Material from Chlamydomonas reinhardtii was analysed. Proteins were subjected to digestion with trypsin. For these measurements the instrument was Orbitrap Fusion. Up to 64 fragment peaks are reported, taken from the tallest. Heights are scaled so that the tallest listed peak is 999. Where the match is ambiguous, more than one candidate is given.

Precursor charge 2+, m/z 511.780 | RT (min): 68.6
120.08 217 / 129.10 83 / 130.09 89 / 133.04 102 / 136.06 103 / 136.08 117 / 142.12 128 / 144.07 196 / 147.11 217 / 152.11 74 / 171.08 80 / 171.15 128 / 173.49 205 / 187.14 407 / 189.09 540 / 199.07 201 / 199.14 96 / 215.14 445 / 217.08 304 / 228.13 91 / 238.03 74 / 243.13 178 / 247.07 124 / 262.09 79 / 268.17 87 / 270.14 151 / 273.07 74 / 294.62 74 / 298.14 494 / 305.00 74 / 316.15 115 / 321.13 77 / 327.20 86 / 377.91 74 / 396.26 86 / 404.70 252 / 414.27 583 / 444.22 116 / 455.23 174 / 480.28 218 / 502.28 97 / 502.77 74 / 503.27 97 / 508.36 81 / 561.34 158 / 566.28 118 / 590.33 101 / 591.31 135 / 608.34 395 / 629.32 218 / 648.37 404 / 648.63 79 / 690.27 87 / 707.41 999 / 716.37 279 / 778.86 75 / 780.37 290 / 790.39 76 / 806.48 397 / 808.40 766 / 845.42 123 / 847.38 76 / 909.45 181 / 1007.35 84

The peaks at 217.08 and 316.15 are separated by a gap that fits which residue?
Subtraction gives 99.07, which matches the residue mass of valine (V) (99.07).

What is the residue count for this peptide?
9 residues in total.

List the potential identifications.
DTVVQFSVK
Match confidence: 0.99

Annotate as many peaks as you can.
immonium F at 120.08, y(1)-H2O at 129.10, y(1)-NH3 at 130.09, y(1) at 147.11, a(2) at 189.09, b(2)-H2O at 199.07, b(2) at 217.08, b(3)-H2O at 298.14, b(3) at 316.15, internal VVQ at 327.20, y(4) at 480.28, prec-H2O++ at 502.77, prec-NH3++ at 503.27, y(5)-H2O at 590.33, y(5)-NH3 at 591.31, y(5) at 608.34, y(6) at 707.41, y(7) at 806.48

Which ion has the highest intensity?
m/z 707.41 corresponds to y(6), i.e. the last 6 residues (VQFSVK), charge 1+.

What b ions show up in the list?
b2 and b3.

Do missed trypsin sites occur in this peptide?
No site was missed.